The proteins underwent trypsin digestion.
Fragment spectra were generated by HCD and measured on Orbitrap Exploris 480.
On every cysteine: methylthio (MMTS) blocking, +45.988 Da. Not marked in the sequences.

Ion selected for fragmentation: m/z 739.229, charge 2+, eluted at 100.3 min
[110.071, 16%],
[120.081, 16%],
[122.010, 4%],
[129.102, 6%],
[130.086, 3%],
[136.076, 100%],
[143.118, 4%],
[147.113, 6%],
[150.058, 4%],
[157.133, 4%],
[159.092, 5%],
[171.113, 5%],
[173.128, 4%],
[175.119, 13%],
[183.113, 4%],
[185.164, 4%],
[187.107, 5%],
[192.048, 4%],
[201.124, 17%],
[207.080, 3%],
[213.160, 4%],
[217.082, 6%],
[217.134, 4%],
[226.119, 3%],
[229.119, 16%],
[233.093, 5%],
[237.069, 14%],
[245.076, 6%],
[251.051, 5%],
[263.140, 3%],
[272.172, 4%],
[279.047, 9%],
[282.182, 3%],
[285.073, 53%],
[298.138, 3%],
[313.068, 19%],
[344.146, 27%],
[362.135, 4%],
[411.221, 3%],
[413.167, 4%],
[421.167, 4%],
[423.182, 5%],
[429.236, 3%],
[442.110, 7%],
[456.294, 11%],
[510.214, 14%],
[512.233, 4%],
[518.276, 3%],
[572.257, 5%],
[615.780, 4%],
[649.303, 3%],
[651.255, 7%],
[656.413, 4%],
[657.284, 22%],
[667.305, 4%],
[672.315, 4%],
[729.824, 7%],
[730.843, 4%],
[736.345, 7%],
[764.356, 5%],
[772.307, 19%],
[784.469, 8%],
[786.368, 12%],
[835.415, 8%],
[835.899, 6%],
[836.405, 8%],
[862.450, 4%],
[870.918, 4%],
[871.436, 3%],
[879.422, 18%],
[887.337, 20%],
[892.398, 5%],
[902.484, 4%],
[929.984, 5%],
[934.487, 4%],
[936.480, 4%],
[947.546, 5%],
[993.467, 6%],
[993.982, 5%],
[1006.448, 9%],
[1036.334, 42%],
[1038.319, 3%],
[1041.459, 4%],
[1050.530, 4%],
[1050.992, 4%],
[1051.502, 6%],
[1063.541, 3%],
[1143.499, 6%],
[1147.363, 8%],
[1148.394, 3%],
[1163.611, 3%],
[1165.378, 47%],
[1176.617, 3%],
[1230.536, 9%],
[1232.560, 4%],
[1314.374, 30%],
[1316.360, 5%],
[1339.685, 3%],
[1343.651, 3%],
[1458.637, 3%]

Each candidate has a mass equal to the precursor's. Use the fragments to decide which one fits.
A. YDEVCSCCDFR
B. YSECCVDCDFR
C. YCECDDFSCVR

Choose C, YCECDDFSCVR.

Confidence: almost certain
Annotated peaks: 136.076 (imm Y); 285.073 (a2); 1165.378 (y9); 1036.334 (y8); 1314.374 (y10); 657.284 (y5); 887.337 (y7); 313.068 (b2); 772.307 (y6); 120.081 (imm F); 510.214 (y4); 175.119 (y1); 279.047 (CE internal); 1147.363 (y9-H2O); 442.110 (b3); 251.051 (CE-CO internal); 423.182 (y3)